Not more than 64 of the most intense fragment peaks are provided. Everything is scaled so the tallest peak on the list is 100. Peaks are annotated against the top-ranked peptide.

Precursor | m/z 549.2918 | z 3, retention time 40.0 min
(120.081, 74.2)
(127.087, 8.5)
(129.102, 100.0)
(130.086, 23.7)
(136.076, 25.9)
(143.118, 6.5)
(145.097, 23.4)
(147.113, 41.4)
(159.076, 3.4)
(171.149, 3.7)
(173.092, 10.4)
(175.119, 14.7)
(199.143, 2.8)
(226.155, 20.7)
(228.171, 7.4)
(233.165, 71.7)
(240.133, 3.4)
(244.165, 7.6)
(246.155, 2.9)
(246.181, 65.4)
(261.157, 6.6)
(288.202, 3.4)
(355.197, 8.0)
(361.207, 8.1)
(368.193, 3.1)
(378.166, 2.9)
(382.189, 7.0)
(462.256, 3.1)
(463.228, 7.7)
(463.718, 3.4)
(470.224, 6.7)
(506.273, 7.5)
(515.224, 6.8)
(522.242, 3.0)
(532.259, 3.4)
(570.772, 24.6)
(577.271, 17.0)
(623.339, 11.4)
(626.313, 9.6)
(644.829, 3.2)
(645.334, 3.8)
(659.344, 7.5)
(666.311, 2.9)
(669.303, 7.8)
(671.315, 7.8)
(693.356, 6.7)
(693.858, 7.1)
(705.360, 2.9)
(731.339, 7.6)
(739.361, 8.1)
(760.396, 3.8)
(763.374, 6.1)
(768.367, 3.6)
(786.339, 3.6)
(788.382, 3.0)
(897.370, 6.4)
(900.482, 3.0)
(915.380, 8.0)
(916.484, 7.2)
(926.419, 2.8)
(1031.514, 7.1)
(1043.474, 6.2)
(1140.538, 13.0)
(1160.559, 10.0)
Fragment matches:
  120.081 imm(F)
  129.102 y1-H2O
  130.086 y1-NH3
  136.076 imm(Y)
  147.113 y1
  226.155 int PK
  228.171 y2-H2O
  233.165 a2
  246.181 y2
  261.157 b2
  355.197 int PKE
  361.207 y3
  378.166 int YVD
  470.224 int PKEN[Deamidated]
  515.224 int HYVD
  623.339 y5
  626.313 int PKEN[Deamidated]GV
  644.829 y11++
  645.334 y11++ M+1
  693.356 y12++
  693.858 y12++ M+1
  760.396 y6
  916.484 y8
  1031.514 y9
  1160.559 y10
Candidate sequences: {"FIPKEN[Deamidated]GVHYVDVK": "near certain"}
Modifications: deamidation on N6
Chemical formula: C77H116N18O22
Theoretical neutral mass: 1644.8512 Da
Error: +1.5 ppm
Explained intensity: 67%
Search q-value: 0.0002
Species: Dreissena polymorpha
Precursor neutral mass: 1644.854 Da

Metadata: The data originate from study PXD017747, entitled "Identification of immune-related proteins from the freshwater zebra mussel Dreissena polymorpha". Taxonomy: Dreissena polymorpha. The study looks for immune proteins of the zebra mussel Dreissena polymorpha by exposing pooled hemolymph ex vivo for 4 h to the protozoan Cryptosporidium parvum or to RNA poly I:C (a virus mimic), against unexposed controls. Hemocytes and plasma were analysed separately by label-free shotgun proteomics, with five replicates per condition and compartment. Digestion of the proteins employed trypsin. The mass spectrometer was Q Exactive HF.